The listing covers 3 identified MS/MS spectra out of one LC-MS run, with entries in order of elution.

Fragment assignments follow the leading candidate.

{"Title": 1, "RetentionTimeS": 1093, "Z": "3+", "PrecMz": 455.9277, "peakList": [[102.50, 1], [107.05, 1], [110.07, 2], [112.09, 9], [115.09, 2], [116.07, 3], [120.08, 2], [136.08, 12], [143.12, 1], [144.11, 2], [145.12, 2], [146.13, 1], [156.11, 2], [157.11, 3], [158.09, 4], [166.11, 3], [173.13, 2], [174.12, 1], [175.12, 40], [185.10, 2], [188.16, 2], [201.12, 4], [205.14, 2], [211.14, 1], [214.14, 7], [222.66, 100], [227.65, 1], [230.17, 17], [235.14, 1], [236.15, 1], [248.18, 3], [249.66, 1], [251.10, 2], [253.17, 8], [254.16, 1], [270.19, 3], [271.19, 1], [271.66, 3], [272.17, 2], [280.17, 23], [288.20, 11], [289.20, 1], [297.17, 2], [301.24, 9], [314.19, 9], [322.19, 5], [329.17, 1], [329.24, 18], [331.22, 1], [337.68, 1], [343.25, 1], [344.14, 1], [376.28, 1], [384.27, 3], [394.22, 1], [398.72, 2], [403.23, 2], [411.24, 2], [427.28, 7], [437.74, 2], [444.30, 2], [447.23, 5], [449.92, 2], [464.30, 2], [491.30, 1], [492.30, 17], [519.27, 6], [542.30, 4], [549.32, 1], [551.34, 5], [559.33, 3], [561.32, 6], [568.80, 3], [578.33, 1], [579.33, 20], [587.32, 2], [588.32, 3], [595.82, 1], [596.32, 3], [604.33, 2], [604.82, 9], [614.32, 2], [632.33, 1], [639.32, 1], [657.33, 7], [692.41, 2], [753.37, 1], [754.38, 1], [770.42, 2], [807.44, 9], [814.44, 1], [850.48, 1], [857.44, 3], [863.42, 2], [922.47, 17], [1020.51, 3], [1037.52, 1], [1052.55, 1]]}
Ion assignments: y3 2+ = 222.66, y1 = 175.12, y4 2+ = 280.17, b3 = 579.33, b1 = 329.24, tag ion = 230.17, b6 = 922.47, b2 = 492.30, Y immonium = 136.08, y2-NH3 = 314.19, b5 = 807.44, R-NH3 immonium = 112.09, a1 = 301.24, y3-NH3 2+ = 214.14, y3-NH3 = 427.28, y5-NH3 = 657.33, b3-H2O = 561.32, y8 2+ = 519.27, a3 = 551.34, y4-NH3 = 542.30, internal SL = 201.12, y1-NH3 = 158.09, internal IR = 270.19, y7-NH3 = 857.44, y8-NH3 = 1020.51, y4 = 559.33, y2 2+ = 166.11, y1-H2O = 157.11, y4-NH3 2+ = 271.66, y3 = 444.30, precursor-H2O 3+ = 449.92, a2 = 464.30, b4 = 692.41, internal YS = 251.10, y6-NH3 = 770.42, internal SL-CO = 173.13, y7 2+ = 437.74, y2 = 331.22, internal LDD = 344.14, y6 2+ = 394.22, y5 2+ = 337.68
Likeliest peptide: [+229.1629]-VYSLDDIRR
Match probability: 99%
Runners-up: none
Modifications: a TMT 6/10/11-plex tag on the N-terminus | Theoretical neutral mass: 1364.7615 Da | Error: -0.2 ppm | Observed mass: 1364.761 Da

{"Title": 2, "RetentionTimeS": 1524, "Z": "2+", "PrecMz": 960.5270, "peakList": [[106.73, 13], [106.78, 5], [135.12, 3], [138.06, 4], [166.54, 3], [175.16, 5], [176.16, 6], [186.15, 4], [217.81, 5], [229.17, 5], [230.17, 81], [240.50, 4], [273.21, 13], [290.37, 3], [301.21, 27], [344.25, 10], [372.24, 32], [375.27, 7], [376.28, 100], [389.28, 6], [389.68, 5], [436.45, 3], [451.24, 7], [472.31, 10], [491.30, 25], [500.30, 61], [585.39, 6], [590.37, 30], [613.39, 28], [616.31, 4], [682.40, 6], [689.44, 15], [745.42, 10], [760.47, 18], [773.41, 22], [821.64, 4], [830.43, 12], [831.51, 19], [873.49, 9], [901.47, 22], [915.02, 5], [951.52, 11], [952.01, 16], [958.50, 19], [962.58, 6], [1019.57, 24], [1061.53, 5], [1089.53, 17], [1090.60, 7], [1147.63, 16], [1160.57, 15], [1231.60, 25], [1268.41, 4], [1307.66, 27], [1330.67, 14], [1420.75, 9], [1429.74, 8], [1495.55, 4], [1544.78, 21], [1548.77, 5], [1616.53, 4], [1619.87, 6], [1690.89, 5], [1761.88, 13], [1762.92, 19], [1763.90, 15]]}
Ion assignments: y1 = 376.28, tag ion = 230.17, b3 = 500.30, b2 = 372.24, y3 = 590.37, b4 = 613.39, b1 = 301.21, y11 = 1307.66, y2 = 491.30, b11 = 1231.60, y8 = 1019.57, b7 = 901.47, b5 = 773.41, b14 = 1544.78, b8 = 958.50, y6 = 831.51, y5 = 760.47, b9 = 1089.53, y10 = 1147.63, precursor-NH3 2+ = 952.01, y4 = 689.44, b10 = 1160.57, b12 = 1330.67, a1 = 273.21, b6 = 830.43, precursor-H2O 2+ = 951.52, a3 = 472.31, a5 = 745.42, a2 = 344.25, y12 = 1420.75, b13 = 1429.74, y9 = 1090.60, a4 = 585.39, a9 = 1061.53
Likeliest peptide: [+229.1629]-AAQLC[+57.0215]GAGMAAVVDK[+229.1629]
Match probability: 99%
Runners-up: none
Modifications: a TMT 6/10/11-plex tag on the N-terminus, carbamidomethylation on C5 and a TMT 6/10/11-plex tag on K15 | Theoretical neutral mass: 1919.0374 Da | Error: +1.0 ppm | Observed mass: 1919.039 Da

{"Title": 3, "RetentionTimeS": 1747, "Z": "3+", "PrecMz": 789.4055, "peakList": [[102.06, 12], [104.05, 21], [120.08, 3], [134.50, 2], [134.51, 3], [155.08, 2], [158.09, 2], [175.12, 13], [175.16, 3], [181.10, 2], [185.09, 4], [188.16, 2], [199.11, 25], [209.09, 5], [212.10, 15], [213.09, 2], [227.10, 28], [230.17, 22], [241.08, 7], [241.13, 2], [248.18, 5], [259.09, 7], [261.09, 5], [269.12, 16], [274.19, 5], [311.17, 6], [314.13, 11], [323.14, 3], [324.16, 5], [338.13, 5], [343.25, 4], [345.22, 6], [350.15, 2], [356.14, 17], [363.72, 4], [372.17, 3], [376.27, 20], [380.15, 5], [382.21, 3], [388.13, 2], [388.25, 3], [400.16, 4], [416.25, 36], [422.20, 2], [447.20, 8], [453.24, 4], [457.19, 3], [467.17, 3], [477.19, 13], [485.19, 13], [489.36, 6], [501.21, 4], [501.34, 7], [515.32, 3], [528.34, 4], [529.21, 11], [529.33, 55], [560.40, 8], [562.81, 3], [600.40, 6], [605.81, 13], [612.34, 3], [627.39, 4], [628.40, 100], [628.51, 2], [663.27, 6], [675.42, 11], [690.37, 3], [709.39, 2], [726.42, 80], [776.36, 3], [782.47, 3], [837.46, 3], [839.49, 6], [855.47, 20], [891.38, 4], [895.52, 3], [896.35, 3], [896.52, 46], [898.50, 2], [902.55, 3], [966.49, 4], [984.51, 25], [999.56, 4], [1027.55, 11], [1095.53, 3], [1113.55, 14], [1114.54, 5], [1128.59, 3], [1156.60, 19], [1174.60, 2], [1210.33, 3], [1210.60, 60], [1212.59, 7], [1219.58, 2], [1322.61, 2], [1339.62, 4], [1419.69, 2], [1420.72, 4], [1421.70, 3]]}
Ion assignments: b3 = 628.40, y7 = 726.42, y11 = 1210.60, b2 = 529.33, b7 = 896.52, b1 = 416.25, internal EP = 227.10, y9 = 984.51, internal EP-CO = 199.11, tag ion = 230.17, M immonium = 104.05, y8 = 855.47, b9 = 1156.60, internal EPE = 356.14, internal PGGG = 269.12, internal PN = 212.10, y10 = 1113.55, internal EPEE = 485.19, y1 = 175.12, y11 2+ = 605.81, E immonium = 102.06, b8 = 1027.55, internal EE = 259.09, a2 = 501.34, internal EE-H2O = 241.08, y3 = 345.22, b6 = 839.49, a3 = 600.40, internal PNV = 311.17, y2 = 274.19, internal EP-H2O = 209.09, internal ME = 261.09, internal EPE-H2O = 338.13, a8 = 999.56, y9-H2O = 966.49, y7 2+ = 363.72, internal PGGGM = 400.16, internal PNVAA = 453.24, a1 = 388.25, y10-H2O = 1095.53, internal PNVA = 382.21, y8-H2O = 837.46, b5 = 782.47, y6-NH3 = 612.34, internal EEE = 388.13, y12-NH3 = 1322.61, y1-NH3 = 158.09, internal PG = 155.08, y7-NH3 = 709.39
Likeliest peptide: [+229.1629]-WIVPGGGMEPEEEPNVAAVR
Match probability: 99%
Runners-up: none
Modifications: a TMT 6/10/11-plex tag on the N-terminus | Theoretical neutral mass: 2365.1939 Da | Error: +0.3 ppm | Observed mass: 2365.195 Da

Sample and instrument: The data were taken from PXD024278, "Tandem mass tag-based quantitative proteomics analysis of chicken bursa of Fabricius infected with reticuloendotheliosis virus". The biological source of the sample is Gallus gallus. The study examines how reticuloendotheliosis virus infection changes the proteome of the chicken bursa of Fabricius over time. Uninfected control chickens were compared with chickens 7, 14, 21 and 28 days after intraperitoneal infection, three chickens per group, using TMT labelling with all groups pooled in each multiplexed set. Proteolysis was carried out with trypsin. Instrument: Q Exactive Plus (fragmentation by HCD).